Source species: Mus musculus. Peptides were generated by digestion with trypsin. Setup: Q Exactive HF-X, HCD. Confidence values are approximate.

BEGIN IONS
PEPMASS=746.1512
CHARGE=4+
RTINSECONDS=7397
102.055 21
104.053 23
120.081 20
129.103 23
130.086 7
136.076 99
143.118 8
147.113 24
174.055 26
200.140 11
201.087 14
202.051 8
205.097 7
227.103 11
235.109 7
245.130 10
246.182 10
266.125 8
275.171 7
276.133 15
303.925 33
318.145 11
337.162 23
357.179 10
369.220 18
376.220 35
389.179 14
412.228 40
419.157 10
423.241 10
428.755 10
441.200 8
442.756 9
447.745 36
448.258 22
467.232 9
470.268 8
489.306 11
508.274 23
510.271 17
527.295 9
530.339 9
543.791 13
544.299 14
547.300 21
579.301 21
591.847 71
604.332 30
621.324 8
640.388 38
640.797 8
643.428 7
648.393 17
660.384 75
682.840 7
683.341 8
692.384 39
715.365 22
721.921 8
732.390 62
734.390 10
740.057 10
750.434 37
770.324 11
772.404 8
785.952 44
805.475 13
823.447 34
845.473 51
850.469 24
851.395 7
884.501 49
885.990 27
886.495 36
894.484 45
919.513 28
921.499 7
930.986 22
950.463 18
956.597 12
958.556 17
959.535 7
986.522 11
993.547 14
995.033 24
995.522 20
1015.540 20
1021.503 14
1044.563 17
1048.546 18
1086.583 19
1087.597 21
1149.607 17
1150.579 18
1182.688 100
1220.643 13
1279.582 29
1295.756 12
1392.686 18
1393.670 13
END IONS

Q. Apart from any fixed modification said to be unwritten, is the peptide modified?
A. The answer is yes: dioxidation on W11.

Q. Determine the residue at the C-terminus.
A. K = lysine.

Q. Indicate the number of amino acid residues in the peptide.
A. Peptide length = 27 residues.

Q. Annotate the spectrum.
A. 147.113 -> y1; 530.339 -> y4; 643.428 -> y5; 956.597 -> y8; 1182.688 -> y10; 591.847 -> y10(2+); 1295.756 -> y11; 648.393 -> y11(2+); 721.921 -> y12(2+); 750.434 -> y13(2+); 785.952 -> y14(2+); 850.469 -> y15(2+); 885.990 -> y16(2+); 995.033 -> y17(2+); 1044.563 -> y18(2+); 266.125 -> b3; 337.162 -> b4; 547.300 -> b6; 660.384 -> b7; 823.447 -> b8; 412.228 -> b8(2+); 894.484 -> b9; 447.745 -> b9(2+); 993.547 -> b10; 129.103 -> y1-H2O; 130.086 -> y1-NH3; 200.140 -> y3-NH3(2+); 986.522 -> y17-NH3(2+); 201.087 -> int. AE; 205.097 -> int. GF; 227.103 -> int. PE; 235.109 -> int. YA; 276.133 -> int. AGF; 318.145 -> int. VW[Dioxidation]; 389.179 -> int. AVW[Dioxidation]; 419.157 -> int. W[Dioxidation]AE; 102.055 -> E immonium; 120.081 -> F immonium; 136.076 -> Y immonium; 886.495 -> y16(2+) M+1

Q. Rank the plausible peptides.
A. GHAAPILYAVW[Dioxidation]AEAGFLPEAELLNLRK
Match probability: 90%

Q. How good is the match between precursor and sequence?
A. The calculated m/z is 746.1525, so the error is -1.8 ppm.

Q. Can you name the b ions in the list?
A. b3, b4, b6, b7, b8, b9 and b10.

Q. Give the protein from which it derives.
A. Transketolase (Tkt, P40142), residues 76 to 102.

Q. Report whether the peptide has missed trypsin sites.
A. Count: 1. Location: after R26.